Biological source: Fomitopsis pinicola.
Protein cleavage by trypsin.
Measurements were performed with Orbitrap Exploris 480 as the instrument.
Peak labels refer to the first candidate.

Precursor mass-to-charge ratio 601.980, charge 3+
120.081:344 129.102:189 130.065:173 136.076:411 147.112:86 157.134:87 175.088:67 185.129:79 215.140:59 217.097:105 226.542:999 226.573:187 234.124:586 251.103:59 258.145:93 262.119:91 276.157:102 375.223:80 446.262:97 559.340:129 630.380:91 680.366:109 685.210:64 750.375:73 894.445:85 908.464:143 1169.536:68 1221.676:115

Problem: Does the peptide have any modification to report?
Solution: No reportable modification.

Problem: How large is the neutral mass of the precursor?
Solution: 1802.918 Da, calculated as (m/z − 1.00728) × 3.

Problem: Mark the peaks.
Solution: 120.081 [imm F]; 129.102 [y1-H2O]; 136.076 [imm Y]; 147.112 [y1]; 157.134 [int. AL-CO]; 185.129 [int. AL]; 234.124 [a2]; 258.145 [y2-H2O]; 262.119 [b2]; 276.157 [y2]; 375.223 [y3]; 446.262 [y4]; 559.340 [y5]; 630.380 [y6]; 908.464 [y8]; 1221.676 [y11]

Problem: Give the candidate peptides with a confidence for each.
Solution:
* NFPSHSLLDYALAVEK: 0.99

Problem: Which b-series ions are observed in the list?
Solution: b2.